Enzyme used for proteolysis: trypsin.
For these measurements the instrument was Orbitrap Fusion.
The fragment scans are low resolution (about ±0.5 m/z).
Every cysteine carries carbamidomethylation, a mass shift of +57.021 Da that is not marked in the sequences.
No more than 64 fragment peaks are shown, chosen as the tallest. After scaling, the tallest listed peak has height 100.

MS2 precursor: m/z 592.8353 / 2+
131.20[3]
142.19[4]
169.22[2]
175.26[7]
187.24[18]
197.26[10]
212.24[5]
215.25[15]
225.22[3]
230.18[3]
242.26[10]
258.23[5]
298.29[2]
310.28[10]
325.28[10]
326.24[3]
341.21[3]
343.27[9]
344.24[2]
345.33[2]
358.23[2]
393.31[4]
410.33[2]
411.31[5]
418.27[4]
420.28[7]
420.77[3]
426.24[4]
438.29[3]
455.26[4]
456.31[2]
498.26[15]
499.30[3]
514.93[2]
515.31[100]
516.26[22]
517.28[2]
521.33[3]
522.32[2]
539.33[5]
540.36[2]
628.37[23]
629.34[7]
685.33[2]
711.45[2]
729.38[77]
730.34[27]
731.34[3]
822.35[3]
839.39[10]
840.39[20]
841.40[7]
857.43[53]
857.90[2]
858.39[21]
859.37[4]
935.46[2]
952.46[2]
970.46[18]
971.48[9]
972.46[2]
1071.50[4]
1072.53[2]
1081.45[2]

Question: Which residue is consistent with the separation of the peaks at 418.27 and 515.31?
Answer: Observed 97.04, residue mass 97.05, matched to proline (P).

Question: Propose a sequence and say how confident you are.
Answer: LTIQTIPGGER
Confidence: firm, 99%

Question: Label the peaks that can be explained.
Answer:
  175.26 y1
  418.27 y4
  515.31 y5
  258.23 y5^2
  628.37 y6
  729.38 y7
  857.43 y8
  970.46 y9
  215.25 b2
  456.31 b4
  343.27 y3-18
  498.26 y5-17
  711.45 y7-18
  839.39 y8-18
  840.39 y8-17
  197.26 b2-18
  310.28 b3-18
  438.29 b4-18
  539.33 b5-18
  187.24 a2
  499.30 y5-17 13C
  516.26 y5 13C
  629.34 y6 13C
  730.34 y7 13C
  841.40 y8-17 13C
  971.48 y9 13C

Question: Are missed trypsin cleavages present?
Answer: There are none.

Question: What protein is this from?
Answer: Large ribosomal subunit protein uL13 (rplM, Q110D4), residues 141 to 151.

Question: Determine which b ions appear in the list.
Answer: b2 and b4.

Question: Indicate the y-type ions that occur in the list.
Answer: y1, y4, y5, y6, y7, y8 and y9.